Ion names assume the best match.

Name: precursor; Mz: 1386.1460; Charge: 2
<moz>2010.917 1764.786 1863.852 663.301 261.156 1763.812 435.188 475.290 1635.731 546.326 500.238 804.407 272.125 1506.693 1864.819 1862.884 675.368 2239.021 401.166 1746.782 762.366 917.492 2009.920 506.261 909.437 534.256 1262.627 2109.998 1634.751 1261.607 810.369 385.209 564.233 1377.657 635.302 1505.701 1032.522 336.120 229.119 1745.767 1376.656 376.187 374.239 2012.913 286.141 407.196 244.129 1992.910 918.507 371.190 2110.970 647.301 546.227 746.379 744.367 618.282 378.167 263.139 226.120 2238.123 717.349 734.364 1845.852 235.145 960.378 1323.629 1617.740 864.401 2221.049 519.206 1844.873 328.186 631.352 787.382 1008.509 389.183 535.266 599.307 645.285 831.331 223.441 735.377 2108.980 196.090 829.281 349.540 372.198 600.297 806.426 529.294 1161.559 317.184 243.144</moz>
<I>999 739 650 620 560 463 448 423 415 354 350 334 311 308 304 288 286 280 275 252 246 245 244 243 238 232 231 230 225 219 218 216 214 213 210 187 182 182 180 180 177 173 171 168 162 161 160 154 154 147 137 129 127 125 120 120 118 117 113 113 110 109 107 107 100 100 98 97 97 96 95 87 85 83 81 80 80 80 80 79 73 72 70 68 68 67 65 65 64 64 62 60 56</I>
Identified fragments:
261.16	y2
374.24	y3
475.29	y4
546.33	y5
675.37	y6
804.41	y7
917.49	y8
1032.52	y9
1376.66	y12
1505.70	y13
1634.75	y14
2009.92	y17
2108.98	y18
263.14	b2
378.17	b3
435.19	b4
534.26	b5
663.30	b6
762.37	b7
909.44	b8
1008.51	b9
243.14	y2-H2O
244.13	y2-NH3
529.29	y5-NH3
787.38	y7-NH3
1745.77	y15-H2O
1746.78	y15-NH3
1845.85	y16-NH3
1992.91	y17-NH3
645.29	b6-H2O
744.37	b7-H2O
235.15	a2
407.20	a4
506.26	a5
635.30	a6
229.12	int(VE)
272.13	int(DGV)
286.14	int(GVE)
328.19	int(VEV)
336.12	int(YDG)
376.19	int(EVF)
385.21	int(GVEV)
401.17	int(DGVE)
1377.66	y12 iso1
1506.69	y13 iso1
Shortlist:
* VYDGVEVFVEEEDTQDIEEATINK, 0.99
Mods: none
Molecular formula: C120H183N27O48
Theoretical neutral mass: 2770.2709 Da
Precursor error: +2.4 ppm
Matched intensity: 52%
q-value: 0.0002
Order not shown by the fragments: V1-Y2, D13-Q15, N23-K24

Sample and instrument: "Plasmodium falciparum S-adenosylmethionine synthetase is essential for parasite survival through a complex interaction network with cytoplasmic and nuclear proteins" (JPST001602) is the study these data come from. The sample: organism: Plasmodium falciparum; strain: NF54; extract: streptavidin pull-down of biotinylated proteins; method: nanoLC-MS/MS Orbitrap Exploris 480 DDA positive mode. Protein digestion was performed with trypsin. Precursors were fragmented using HCD.